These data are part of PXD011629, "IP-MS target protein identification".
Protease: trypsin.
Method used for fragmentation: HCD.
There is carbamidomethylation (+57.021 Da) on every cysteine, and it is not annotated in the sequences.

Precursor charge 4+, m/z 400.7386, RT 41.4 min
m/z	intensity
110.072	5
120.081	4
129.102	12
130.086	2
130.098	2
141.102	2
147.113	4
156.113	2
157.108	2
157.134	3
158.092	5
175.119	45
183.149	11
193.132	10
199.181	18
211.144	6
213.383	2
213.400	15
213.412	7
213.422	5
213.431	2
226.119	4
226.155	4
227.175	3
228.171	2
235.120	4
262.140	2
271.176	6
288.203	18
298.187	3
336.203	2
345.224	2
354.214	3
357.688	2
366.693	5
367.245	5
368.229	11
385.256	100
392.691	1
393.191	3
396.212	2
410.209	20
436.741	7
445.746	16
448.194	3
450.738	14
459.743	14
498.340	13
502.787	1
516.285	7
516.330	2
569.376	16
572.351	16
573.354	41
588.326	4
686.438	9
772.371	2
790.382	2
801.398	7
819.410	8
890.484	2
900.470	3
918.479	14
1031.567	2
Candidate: KPQPHSGSVLALPLR
Conf.: very high
Modified residues: none
Molecular formula: C72H122N22O19
Mass error: -0.2 ppm
Share of listed intensity explained: 65%
Bonds covered: 11 of 14
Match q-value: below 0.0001
Organism: Homo sapiens
Precursor neutral mass: 1598.925 Da
Order taken from the database: K1-P2, P4-H5, S6-G7
Annotation: 385.26 y3 | 175.12 y1 | 410.21 b8^2+ | 288.20 y2 | 569.38 y5 | 459.74 b9^2+ | 918.48 b9 | 450.74 b9-H2O^2+ | 498.34 y4 | 368.23 y3-NH3 | 183.15 int LP-CO | 193.13 y3^2+ | 819.41 b8 | 516.29 b10^2+ | 801.40 b8-H2O | 271.18 y2-NH3 | 211.14 int LP | 158.09 y1-NH3 | 110.07 Imm-H | 366.69 b7^2+ | 367.25 y3-H2O | 235.12 int PH | 226.16 b2 | 588.33 b5 | 226.12 int PQ | 354.21 b3 | 900.47 b9-H2O | 357.69 b7-H2O^2+ | 336.20 b3-H2O | 1031.57 b10 | 890.48 a9 | 157.11 y1-H2O